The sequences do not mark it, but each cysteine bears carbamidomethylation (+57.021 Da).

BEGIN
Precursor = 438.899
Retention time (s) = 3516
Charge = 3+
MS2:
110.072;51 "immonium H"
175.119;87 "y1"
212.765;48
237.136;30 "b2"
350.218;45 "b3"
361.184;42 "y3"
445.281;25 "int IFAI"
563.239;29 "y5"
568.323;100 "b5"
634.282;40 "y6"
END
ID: VHIFAIASDGER, probability 99%
Mods: none
Matched intensity: 90%
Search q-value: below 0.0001
Source protein: GH92 family glycosyl hydrolase (PWF71_00085, A0AAJ6ANF5)
Protein positions: 1581-1592
Observed mass: 1313.675 Da
Stretches of unproven order: V1-H2, F4-A5, S8-D9, G10-E11

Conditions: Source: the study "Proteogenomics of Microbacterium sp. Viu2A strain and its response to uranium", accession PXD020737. Sampled organism(s): Microbacterium sp. Sample details: strain: Viu2A. Enzyme used for proteolysis: trypsin. Note that the instrument was Q Exactive HF.